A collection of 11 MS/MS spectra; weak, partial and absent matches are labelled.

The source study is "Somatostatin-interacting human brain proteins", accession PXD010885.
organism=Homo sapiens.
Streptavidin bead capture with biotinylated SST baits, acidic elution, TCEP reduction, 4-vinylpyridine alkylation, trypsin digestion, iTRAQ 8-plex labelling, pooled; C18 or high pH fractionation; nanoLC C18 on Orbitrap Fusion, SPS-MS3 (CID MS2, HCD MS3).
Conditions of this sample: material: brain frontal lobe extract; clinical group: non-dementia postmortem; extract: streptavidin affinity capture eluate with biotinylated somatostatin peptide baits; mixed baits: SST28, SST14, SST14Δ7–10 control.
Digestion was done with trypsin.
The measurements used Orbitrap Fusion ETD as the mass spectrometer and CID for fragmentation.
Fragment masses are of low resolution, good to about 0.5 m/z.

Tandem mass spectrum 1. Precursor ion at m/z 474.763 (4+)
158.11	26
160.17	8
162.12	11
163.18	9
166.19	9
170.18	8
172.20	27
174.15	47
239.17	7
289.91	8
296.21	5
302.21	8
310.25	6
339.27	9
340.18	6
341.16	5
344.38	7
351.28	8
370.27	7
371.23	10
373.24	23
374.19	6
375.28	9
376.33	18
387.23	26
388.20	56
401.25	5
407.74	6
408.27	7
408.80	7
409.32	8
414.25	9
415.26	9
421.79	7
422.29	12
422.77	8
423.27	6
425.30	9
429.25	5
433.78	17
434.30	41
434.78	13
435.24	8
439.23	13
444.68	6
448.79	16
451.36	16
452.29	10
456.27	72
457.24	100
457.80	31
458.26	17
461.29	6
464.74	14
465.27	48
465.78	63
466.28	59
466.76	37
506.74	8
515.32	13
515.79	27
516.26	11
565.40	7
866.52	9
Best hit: (itraq8)-FLSDVYPDGFK(itraq8)
Chance of being right: 0.90
Ions assigned: y(1)+ 451.36 | b(5)+ 866.52 | b(5)++ 433.78 | b(6)++ 515.32

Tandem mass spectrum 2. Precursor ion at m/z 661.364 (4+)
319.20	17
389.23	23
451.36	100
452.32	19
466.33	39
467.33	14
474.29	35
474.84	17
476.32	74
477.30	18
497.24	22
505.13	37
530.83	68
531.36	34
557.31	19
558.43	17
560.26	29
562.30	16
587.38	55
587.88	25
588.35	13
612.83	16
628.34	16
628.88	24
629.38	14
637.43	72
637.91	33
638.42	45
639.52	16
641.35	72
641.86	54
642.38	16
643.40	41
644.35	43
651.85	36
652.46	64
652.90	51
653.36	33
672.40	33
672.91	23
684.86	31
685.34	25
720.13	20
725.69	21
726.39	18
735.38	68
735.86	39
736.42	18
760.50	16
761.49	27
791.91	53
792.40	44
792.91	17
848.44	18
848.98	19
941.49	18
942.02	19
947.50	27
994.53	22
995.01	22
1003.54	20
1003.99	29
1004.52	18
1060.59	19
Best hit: (itraq8)-INTQWLLTSGTTEANAWK(itraq8)
Chance of being right: 0.99
Ions assigned: y(1)+ 451.36 | y(2)+ 637.43 | y(2)++ 319.20 | y(7)++ 562.30 | y(8)++ 612.83 | y(9)++ 641.35 | y(10)++ 684.86 | y(11)++ 735.38 | y(12)++ 791.91 | y(13)++ 848.44 | y(14)++ 941.49 | b(4)+ 761.49 | b(5)+ 947.50 | b(6)+ 1060.59 | b(11)++ 760.50 | b(16)++ 1003.99 | b(9)-H2O++ 672.40 | b(16)-H2O++ 994.53 | y(1)+ isotope 452.32

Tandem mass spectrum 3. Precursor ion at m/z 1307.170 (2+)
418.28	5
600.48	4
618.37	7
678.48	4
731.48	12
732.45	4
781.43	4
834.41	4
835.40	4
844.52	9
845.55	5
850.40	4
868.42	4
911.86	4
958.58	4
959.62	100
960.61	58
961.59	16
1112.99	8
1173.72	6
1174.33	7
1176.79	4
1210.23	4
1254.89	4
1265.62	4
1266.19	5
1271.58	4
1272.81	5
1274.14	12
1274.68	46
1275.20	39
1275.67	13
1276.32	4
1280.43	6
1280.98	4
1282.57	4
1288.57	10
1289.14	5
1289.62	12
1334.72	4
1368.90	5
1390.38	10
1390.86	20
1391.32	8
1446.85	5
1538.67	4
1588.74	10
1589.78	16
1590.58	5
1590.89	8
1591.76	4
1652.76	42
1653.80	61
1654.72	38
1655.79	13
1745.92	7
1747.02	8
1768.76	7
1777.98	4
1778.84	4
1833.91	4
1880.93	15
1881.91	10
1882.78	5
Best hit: (itraq8)-QGQYSPMAIEEQVAVIYAGVR
Chance of being right: 0.90
Ions assigned: y(6)+ 678.48 | y(13)+ 1446.85 | y(16)+ 1745.92 | b(3)+ 618.37 | b(4)+ 781.43 | b(5)+ 868.42 | b(11)+ 1538.67 | b(3)-H2O+ 600.48 | b(5)-H2O+ 850.40 | y(16)+ isotope 1747.02

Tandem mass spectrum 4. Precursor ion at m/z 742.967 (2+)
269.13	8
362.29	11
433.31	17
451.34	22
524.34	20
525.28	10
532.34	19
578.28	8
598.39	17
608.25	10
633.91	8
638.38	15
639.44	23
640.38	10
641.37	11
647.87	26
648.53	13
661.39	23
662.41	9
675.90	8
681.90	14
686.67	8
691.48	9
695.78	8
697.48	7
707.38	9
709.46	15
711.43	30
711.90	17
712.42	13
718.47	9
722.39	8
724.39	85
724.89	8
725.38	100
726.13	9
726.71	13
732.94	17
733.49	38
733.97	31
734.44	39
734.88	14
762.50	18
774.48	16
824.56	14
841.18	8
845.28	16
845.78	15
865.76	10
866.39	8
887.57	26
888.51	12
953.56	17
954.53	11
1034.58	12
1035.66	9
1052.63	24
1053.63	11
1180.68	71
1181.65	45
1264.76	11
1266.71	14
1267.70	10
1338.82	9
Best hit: (itraq8)-GAVEIIFK(itraq8)
Chance of being right: 0.99
Ions assigned: y(1)+ 451.34 | y(2)+ 598.39 | y(3)+ 711.43 | y(4)+ 824.56 | y(5)+ 953.56 | y(6)+ 1052.63 | b(1)+ 362.29 | b(2)+ 433.31 | b(3)+ 532.34 | b(4)+ 661.39 | b(5)+ 774.48 | b(6)+ 887.57 | b(7)+ 1034.58 | p-H2O++ 734.44 | b(4)+ isotope 662.41 | b(6)+ isotope 888.51 | y(5)+ isotope 954.53 | y(6)+ isotope 1053.63

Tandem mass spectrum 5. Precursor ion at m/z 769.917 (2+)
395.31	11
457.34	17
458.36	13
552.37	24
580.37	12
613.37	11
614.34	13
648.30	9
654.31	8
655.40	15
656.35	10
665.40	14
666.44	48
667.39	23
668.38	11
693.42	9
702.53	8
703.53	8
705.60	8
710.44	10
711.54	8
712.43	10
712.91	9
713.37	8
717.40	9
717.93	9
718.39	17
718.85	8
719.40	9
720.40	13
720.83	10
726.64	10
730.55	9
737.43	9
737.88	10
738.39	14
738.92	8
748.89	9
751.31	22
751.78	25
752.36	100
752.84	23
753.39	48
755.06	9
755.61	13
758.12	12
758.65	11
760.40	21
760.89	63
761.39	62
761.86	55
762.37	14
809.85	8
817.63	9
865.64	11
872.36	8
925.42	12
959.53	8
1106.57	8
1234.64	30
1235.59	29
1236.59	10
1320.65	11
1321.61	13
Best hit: (itraq8)-GAFSEEYK(itraq8)
Chance of being right: 0.95
Ions assigned: y(2)+ 614.34 | y(4)+ 872.36 | y(5)+ 959.53 | y(6)+ 1106.57 | b(3)+ 580.37 | b(6)+ 925.42 | a(3)+ 552.37 | p-H2O++ 760.89

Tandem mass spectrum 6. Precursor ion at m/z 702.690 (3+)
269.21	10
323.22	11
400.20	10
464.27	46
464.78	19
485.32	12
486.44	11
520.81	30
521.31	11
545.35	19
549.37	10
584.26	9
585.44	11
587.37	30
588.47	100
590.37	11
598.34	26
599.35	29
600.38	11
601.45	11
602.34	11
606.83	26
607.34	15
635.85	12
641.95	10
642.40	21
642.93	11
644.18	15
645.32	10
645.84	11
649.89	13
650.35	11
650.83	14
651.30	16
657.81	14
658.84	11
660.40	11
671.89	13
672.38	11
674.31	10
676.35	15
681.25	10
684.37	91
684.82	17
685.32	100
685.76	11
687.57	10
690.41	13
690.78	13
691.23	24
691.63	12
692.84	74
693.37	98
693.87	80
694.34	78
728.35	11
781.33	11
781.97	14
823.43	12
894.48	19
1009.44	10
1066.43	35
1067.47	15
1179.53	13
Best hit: (itraq8)-QASHAQLGDAYDQEIR
Chance of being right: 0.99
Ions assigned: y(4)+ 545.35 | y(5)+ 660.40 | y(6)+ 823.43 | y(7)+ 894.48 | y(8)+ 1009.44 | y(9)+ 1066.43 | y(10)+ 1179.53 | y(10)++ 590.37 | b(4)+ 728.35 | b(6)++ 464.27 | b(7)++ 520.81 | b(8)++ 549.37 | b(9)++ 606.83 | b(5)++ or y(3)-NH3+ 400.20 | b(10)++ or y(5)-H2O+ 642.40 | b(12)++ or b(5)-H2O+ 781.33 | y(9)+ isotope 1067.47

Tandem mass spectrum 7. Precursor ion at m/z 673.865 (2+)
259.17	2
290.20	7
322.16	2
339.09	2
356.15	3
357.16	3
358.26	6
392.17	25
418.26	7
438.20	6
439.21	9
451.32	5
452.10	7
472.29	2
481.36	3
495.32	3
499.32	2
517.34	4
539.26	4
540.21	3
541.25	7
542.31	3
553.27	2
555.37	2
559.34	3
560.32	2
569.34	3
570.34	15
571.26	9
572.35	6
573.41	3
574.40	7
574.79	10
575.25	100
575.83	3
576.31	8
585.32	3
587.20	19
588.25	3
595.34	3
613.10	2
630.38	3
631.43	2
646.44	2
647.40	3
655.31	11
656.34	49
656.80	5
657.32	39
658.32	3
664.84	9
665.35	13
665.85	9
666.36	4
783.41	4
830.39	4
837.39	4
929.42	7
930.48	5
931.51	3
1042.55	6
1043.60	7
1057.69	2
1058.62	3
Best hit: (itraq8)-LVTFYEDR
Chance of being right: 0.80
Ions assigned: y(2)+ 290.20 | y(6)+ 830.39 | y(7)+ 929.42 | b(1)+ 418.26 | b(2)+ 517.34 | b(6)+ 1057.69 | b(2)-H2O+ 499.32 | p-H2O++ 664.84 | p-NH3++ 665.85 | y(7)+ isotope 930.48

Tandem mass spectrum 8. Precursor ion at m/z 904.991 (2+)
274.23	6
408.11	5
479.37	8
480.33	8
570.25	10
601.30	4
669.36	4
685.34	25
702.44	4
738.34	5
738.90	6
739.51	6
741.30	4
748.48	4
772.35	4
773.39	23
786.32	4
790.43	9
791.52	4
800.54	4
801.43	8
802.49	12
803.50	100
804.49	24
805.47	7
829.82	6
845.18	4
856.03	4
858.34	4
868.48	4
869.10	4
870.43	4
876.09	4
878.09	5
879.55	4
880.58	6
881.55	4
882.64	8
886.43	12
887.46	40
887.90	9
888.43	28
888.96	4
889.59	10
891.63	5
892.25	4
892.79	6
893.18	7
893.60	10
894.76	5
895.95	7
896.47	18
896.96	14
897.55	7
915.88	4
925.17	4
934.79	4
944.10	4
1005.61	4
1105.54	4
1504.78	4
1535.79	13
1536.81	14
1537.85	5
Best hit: (itraq8)-QNQEYQVLLDVR
Chance of being right: 0.60
Ions assigned: y(2)+ 274.23 | y(8)+ 1005.61 | b(10)+ 1535.79 | b(4)-H2O+ 786.32 | p-H2O++ 895.95 | p-NH3++ 896.96 | b(10)+ isotope 1536.81

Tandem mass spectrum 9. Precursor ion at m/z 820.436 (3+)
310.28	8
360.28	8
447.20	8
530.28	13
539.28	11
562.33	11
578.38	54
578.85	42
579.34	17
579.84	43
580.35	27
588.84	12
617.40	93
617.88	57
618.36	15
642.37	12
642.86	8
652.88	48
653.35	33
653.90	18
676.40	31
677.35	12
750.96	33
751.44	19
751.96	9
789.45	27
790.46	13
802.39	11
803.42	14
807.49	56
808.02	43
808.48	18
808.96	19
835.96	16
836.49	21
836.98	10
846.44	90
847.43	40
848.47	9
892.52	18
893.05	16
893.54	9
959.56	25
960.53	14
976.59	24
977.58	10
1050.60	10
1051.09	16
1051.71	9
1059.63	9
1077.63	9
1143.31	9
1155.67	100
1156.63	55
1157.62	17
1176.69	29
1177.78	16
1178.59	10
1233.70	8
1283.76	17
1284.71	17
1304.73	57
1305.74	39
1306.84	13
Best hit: (itraq8)-IMDQAITVGAPVIGLNDSGGAR
Chance of being right: 0.90
Ions assigned: y(4)+ 360.28 | y(5)+ 447.20 | y(6)+ 562.33 | y(7)+ 676.40 | y(8)+ 789.45 | y(9)+ 846.44 | y(10)+ 959.56 | y(12)+ 1155.67 | y(12)++ 578.38 | y(14)+ 1283.76 | y(14)++ 642.37 | b(6)+ 976.59 | b(7)+ 1077.63 | b(8)+ 1176.69 | b(9)+ 1233.70 | b(9)++ 617.40 | b(10)+ 1304.73 | b(12)++ 750.96 | b(13)++ 807.49 | b(14)++ 835.96 | b(15)++ 892.52 | b(18)++ 1050.60 | b(21)++ 1143.31 | b(7)-H2O+ 1059.63 | y(7)+ isotope 677.35 | y(8)+ isotope 790.46 | y(9)+ isotope 847.43 | y(10)+ isotope 960.53 | b(6)+ isotope 977.58 | y(12)+ isotope 1156.63 | b(8)+ isotope 1177.78 | y(14)+ isotope 1284.71 | b(10)+ isotope 1305.74

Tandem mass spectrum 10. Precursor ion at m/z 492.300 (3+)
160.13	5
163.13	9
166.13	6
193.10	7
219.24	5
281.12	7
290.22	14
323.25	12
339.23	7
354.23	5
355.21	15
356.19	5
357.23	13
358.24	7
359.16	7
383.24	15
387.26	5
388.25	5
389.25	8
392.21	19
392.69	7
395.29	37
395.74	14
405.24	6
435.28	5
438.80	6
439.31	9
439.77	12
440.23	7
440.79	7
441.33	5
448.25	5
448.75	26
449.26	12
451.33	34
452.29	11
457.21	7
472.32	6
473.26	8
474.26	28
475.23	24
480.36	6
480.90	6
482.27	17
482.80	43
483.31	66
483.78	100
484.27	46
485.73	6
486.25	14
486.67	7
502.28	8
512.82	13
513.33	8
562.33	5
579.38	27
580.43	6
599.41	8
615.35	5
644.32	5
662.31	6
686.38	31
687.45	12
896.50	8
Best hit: (itraq8)-FFSPLQK(itraq8)
Chance of being right: 0.95
Ions assigned: y(1)+ 451.33 | y(2)+ 579.38 | y(2)++ 290.22 | y(4)++ 395.29 | y(5)++ 438.80 | b(2)+ 599.41 | b(3)+ 686.38 | b(4)++ 392.21 | b(5)+ 896.50 | b(5)++ 448.75 | y(2)-NH3+ 562.33 | b(4)-H2O++ 383.24 | b(5)-H2O++ 439.77 | p-H2O+++ 486.25 | y(2)+ isotope 580.43 | b(3)+ isotope 687.45

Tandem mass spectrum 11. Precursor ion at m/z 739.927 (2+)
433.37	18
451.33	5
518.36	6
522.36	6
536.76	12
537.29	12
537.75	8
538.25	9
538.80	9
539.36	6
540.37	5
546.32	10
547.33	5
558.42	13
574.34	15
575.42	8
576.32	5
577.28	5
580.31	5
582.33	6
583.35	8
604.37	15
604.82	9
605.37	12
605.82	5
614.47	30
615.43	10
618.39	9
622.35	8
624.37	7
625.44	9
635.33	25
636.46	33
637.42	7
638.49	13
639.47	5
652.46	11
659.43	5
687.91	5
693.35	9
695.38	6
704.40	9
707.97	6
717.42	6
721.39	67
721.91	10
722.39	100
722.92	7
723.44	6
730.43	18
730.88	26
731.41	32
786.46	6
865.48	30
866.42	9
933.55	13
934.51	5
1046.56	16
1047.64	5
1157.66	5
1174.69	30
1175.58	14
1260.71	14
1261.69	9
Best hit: (itraq8)-QIFGDYK(itraq8)
Chance of being right: 0.95
Ions assigned: y(1)+ 451.33 | y(2)+ 614.47 | y(4)+ 786.46 | y(5)+ 933.55 | y(6)+ 1046.56 | b(2)+ 546.32 | b(3)+ 693.35 | b(5)+ 865.48 | a(2)+ 518.36 | b(1)+ or y(1)-H2O+ 433.37 | p-H2O++ 731.41 | y(2)+ isotope 615.43 | b(5)+ isotope 866.42 | y(5)+ isotope 934.51 | y(6)+ isotope 1047.64